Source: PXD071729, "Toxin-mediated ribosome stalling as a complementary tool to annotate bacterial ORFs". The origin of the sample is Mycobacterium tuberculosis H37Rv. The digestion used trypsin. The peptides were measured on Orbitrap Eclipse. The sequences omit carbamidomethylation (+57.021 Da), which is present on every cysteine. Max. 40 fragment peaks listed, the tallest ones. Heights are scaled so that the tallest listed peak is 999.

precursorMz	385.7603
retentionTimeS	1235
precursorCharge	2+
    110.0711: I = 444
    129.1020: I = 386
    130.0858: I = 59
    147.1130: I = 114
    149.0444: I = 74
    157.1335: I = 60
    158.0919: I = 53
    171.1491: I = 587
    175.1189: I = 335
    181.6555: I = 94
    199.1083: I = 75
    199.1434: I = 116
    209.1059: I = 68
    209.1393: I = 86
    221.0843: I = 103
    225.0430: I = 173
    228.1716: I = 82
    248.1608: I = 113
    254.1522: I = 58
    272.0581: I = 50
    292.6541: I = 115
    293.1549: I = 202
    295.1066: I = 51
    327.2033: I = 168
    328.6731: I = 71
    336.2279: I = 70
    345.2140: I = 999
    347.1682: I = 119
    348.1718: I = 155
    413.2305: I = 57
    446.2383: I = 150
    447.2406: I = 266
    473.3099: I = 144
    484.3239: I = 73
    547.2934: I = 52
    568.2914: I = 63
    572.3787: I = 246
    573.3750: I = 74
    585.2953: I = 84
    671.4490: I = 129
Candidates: {"VVVKPTK": "99%"}
Modified residues: none
Elemental formula: C36H67N9O9
Share of listed intensity explained: 51%
Backbone bonds with an ion: 6 of 6
From protein: UvrABC system protein B (uvrB, P9WFC7)
Precursor neutral mass: 769.506 Da
Fragment annotation: 129.1020: y1-H2O, 130.0858: y1-NH3, 147.1130: y1, 171.1491: a2, 199.1083: internal PT, 199.1434: b2, 228.1716: internal VK, 248.1608: y2, 327.2033: y3-H2O, 336.2279: y6 2+, 345.2140: y3, 473.3099: y4, 572.3787: y5, 671.4490: y6